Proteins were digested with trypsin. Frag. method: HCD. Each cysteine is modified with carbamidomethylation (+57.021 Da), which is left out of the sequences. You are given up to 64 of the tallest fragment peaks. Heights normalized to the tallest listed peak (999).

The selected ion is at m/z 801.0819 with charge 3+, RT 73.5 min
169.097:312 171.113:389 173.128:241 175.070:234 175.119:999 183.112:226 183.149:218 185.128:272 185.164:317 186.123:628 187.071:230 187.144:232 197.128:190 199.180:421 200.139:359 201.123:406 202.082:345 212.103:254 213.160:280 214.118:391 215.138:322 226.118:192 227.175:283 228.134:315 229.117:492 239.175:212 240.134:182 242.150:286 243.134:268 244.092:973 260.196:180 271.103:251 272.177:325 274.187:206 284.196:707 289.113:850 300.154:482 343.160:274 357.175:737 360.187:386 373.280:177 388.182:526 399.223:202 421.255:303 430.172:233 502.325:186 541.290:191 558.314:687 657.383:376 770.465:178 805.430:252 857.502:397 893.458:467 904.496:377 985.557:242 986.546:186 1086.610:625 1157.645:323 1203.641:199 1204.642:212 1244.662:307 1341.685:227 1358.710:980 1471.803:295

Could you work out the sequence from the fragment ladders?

The precursor appears at m/z 801.0819 with charge 3+; its neutral mass is 2400.224 Da.

Reading the y ions from the C-terminus, with water plus a proton (19.018) as the start:
y1 175.119: +156.101 = R
y2 274.187: +99.068 = V
y3 421.255: +147.068 = F
y4 558.314: +137.059 = H
y5 657.383: +99.069 = V
y6 770.465: +113.082 = L/I
y7 857.502: +87.037 = S
y8 985.557: +128.055 = Q
y9 1086.610: +101.053 = T
y10 1157.645: +71.035 = A
y11 1244.662: +87.017 = S
y12 1358.710: +114.048 = N
y13 1471.803: +113.093 = L/I
Between the last y ion and the whole peptide (MH+): 929.43 = a gap, left open

b ladder from the N-terminus, baseline proton = 1.007:
b2 175.070: +174.063 = maybe S + S
b3 289.113: +114.043 = N
b4 388.182: +99.069 = V

Given the precursor mass, the b ion at 388.182 and the y ion at 1471.803 break bonds that are 542.25 apart: a gap, left open

So far the sequence reads <gap 174.063>NV<gap 542.25>LNSATQSLVHFVR, with masses in place of the unread parts. L is written for L/I.

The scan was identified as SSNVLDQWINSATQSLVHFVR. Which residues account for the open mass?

SS weighs 174.064, for the gap of 174.063.
LDQW weighs 542.249, for the gap of 542.25.
The whole peptide comes to 2400.219 Da, against 2400.224 measured.

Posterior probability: 0.99
Assigned peaks: b2 = 175.070; y1 = 175.119; b3-H2O = 271.103; y2 = 274.187; b3 = 289.113; int. LDQ = 357.175; a4 = 360.187; b4 = 388.182; y3 = 421.255; int. DQW = 430.172; y4-NH3 = 541.290; y4 = 558.314; y5 = 657.383; y6 = 770.465; y7 = 857.502; y8 = 985.557; y9 = 1086.610; y10 = 1157.645; y11 = 1244.662; y12-NH3 = 1341.685; y12 = 1358.710; y13 = 1471.803
Another precursor seems to contribute: LGLIDAIVSSEELLK, charge 2, m/z 800.46; its peaks: b2 = 171.113; y2 = 260.196; b3 = 284.196; y3 = 373.280; y4 = 502.325; y7 = 805.430; y8 = 904.496; y11 = 1203.641